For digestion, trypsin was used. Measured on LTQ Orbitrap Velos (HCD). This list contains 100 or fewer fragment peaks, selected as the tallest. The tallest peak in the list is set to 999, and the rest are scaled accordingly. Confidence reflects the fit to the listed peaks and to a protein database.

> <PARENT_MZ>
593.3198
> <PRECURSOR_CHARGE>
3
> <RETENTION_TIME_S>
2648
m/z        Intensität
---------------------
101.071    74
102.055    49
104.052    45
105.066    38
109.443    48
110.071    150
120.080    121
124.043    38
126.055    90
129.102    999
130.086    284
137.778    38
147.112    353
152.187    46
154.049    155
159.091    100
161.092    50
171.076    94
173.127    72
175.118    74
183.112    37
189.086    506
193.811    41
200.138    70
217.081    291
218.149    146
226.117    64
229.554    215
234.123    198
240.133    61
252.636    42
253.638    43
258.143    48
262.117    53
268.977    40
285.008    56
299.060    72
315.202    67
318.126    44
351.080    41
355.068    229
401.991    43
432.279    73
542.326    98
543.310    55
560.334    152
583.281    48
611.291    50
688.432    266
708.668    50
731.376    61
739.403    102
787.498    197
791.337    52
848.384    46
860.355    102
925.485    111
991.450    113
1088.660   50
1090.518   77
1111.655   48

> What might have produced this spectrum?
1) SETDKETSLVKQTLAK | confident, 99%

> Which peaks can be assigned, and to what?
imm. Q 101.071
imm. E 102.055
y1-H2O+ 129.102
y1-NH3+ 130.086
y1+ 147.112
a2+ 189.086
y2-H2O+ 200.138
b2+ 217.081
y2+ 218.149
int. KE-H2O 240.133
int. KE 258.143
b3+ 318.126
y4+ 432.279
y5-H2O+ 542.326
y5-NH3+ 543.310
y5+ 560.334
y6+ 688.432
y7+ 787.498
b7+ 791.337
b8-H2O+ 860.355
b9+ 991.450
y10+ 1088.660
b10+ 1090.518

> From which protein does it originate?
Centrosomal protein of 170 kDa (CEP170, Q5SW79), residues 732 to 747.